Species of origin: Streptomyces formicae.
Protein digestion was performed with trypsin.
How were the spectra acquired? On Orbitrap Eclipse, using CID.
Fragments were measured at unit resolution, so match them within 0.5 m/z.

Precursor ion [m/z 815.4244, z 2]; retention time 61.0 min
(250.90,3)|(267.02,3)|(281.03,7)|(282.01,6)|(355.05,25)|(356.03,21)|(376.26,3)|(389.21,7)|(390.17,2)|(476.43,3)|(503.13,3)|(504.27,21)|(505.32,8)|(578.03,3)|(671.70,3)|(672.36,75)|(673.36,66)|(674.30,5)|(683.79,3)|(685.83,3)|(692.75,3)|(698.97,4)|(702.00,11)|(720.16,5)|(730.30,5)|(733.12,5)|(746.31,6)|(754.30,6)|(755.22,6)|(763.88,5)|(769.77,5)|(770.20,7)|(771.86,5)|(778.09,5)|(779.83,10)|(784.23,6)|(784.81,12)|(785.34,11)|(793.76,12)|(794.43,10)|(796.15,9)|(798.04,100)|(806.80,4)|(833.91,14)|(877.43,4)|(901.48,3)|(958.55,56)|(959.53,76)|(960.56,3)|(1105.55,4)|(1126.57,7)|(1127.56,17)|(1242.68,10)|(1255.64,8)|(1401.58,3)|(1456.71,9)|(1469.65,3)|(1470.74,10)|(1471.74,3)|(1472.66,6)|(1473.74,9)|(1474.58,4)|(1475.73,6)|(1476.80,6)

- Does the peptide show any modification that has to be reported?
  Yes. The peptide carries the following: a TMTpro tag on the N-terminus.

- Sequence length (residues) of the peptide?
  Number of residues: 13.

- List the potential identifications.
  [TMTpro]-AGAPELDPADVDR
How sure: 0.99

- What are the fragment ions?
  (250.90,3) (?)|(267.02,3) (?)|(281.03,7) (?)|(282.01,6) (?)|(355.05,25) (?)|(356.03,21) (?)|(376.26,3) (b(1)+)|(389.21,7) (y(3)+)|(390.17,2) (y(3)+ iso1)|(476.43,3) (a(3)+)|(503.13,3) (?)|(504.27,21) (y(4)+ or b(3)+)|(505.32,8) (?)|(578.03,3) (?)|(671.70,3) (?)|(672.36,75) (y(6)+)|(673.36,66) (?)|(674.30,5) (?)|(683.79,3) (?)|(685.83,3) (?)|(692.75,3) (?)|(698.97,4) (?)|(702.00,11) (?)|(720.16,5) (?)|(730.30,5) (b(5)+)|(733.12,5) (?)|(746.31,6) (?)|(754.30,6) (?)|(755.22,6) (?)|(763.88,5) (?)|(769.77,5) (?)|(770.20,7) (?)|(771.86,5) (?)|(778.09,5) (?)|(779.83,10) (?)|(784.23,6) (?)|(784.81,12) (?)|(785.34,11) (?)|(793.76,12) (?)|(794.43,10) (?)|(796.15,9) (?)|(798.04,100) (?)|(806.80,4) (?)|(833.91,14) (?)|(877.43,4) (?)|(901.48,3) (?)|(958.55,56) (b(7)+)|(959.53,76) (?)|(960.56,3) (?)|(1105.55,4) (?)|(1126.57,7) (?)|(1127.56,17) (?)|(1242.68,10) (?)|(1255.64,8) (?)|(1401.58,3) (?)|(1456.71,9) (?)|(1469.65,3) (?)|(1470.74,10) (?)|(1471.74,3) (?)|(1472.66,6) (?)|(1473.74,9) (?)|(1474.58,4) (?)|(1475.73,6) (?)|(1476.80,6) (?)

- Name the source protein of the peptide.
  TlyA family RNA methyltransferase (J4032_24935, A0ABY3WS34), residues 252 to 264 (not unique: other genes encoding it, 1).

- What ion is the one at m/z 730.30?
  The signal at m/z 730.30 is annotated b(5)+: the first 5 residues (AGAPE), charge 1+.

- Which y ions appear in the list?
  y3 and y6.